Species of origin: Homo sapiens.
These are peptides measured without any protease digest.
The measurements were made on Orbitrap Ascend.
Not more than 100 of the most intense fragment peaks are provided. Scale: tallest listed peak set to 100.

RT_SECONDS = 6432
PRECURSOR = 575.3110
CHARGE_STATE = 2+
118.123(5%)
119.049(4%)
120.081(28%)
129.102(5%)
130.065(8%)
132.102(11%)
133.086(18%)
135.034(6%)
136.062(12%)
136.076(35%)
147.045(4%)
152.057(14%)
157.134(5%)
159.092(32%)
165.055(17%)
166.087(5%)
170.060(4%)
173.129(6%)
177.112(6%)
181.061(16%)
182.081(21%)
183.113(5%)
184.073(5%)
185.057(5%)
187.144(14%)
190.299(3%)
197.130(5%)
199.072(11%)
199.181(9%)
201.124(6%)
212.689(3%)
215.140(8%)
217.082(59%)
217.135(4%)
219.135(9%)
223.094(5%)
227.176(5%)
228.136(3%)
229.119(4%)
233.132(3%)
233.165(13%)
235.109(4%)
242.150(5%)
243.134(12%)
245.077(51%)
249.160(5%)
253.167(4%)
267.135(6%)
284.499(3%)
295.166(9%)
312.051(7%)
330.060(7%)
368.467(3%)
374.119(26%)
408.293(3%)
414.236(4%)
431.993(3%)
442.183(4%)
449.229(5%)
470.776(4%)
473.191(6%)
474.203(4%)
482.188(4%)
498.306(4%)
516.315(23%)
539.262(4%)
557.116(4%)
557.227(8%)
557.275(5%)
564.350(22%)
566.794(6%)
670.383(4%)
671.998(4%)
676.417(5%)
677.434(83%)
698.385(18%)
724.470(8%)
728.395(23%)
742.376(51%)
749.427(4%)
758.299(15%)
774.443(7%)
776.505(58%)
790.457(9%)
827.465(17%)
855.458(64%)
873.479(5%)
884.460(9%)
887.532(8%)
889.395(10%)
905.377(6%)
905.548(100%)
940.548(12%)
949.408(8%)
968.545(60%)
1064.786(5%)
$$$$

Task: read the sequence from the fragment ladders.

The precursor appears at m/z 575.3110 with charge 2+; its neutral mass is 1148.607 Da.

y ions, from the C-terminus, starting at water plus a proton (19.018):
y1 182.081: +163.063 = Y
y2 295.166: +113.085 = L/I
y4 564.350: +269.184 = a gap, perhaps L/I + R
y5 677.434: +113.084 = L/I
y6 776.505: +99.071 = V
y7 905.548: +129.043 = E
From: last y ion; to: whole peptide (MH+); difference: 244.07 = a gap, perhaps D + E

The b series is read from the N-terminus and starts from a proton (1.007):
b2 245.077: +244.070 = a gap, perhaps D + E, or M(+15.99) + P
b3 374.119: +129.042 = E
b4 473.191: +99.072 = V
b6 742.376: +269.185 = a gap, perhaps L/I + R
b7 855.458: +113.082 = L/I
b8 968.545: +113.087 = L/I
Going from the last b ion to the whole peptide (MH+ minus water): 163.06 = Y

Joining the ladders at b 742.376 and y 564.350: 156.10 = R

The steps fix (244.070 Da)EVLRLLY, where a mass stands for residues that they leave open. Any L could be I.

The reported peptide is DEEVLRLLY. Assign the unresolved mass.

244.070: DE, 244.070 by calculation
Total: 1148.608 Da calculated, 1148.607 Da from the precursor.

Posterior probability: 0.99
Marked peaks:
m/z 136.076: Y immonium
m/z 182.081: y1
m/z 199.181: int. LL-28
m/z 201.124: int. EV-28
m/z 217.082: a2
m/z 227.176: int. LL
m/z 229.119: int. EV
m/z 245.077: b2
m/z 295.166: y2
m/z 374.119: b3
m/z 473.191: b4
m/z 498.306: int. EVLR
m/z 564.350: y4
m/z 566.794: parent-17(2+)
m/z 677.434: y5
m/z 742.376: b6
m/z 776.505: y6
m/z 827.465: a7
m/z 855.458: b7
m/z 887.532: y7-18
m/z 905.548: y7
m/z 940.548: a8
m/z 968.545: b8